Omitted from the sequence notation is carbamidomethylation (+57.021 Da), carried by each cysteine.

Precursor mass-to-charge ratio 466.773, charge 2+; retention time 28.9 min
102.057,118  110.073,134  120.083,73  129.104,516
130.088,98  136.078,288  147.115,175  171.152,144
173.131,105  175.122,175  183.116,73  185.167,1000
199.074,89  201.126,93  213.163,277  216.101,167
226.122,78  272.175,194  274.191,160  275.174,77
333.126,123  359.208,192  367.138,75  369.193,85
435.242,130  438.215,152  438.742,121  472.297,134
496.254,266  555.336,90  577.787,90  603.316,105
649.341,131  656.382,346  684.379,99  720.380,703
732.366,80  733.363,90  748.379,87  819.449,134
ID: LVANM(+15.99)IQK
Probability correct: 0.99
Mods: oxidation on M5
Elemental formula: C40H73N11O12S
Theoretical neutral mass: 931.5161 Da
Backbone bonds with an ion: 5 of 7
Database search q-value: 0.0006
Order not fixed by the main ion series: N4-I6
Peak annotations:
147.115  y(1)
275.174  y(2)
649.341  y(5)
720.380  y(6)
819.449  y(7)
213.163  b(2)
129.104  y(1)-H2O
130.088  y(1)-NH3
656.382  y(6)-CH4SO
185.167  a(2)
333.126  internal-ANM(+15.99)

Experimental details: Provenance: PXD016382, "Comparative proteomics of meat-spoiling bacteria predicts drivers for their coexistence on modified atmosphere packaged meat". Conditions of this sample: material: bacterial cells; medium: meat simulation medium; time: exponential growth phase. Protease: trypsin. Instrument used: Q Exactive HF-X. Fragmentation used: HCD.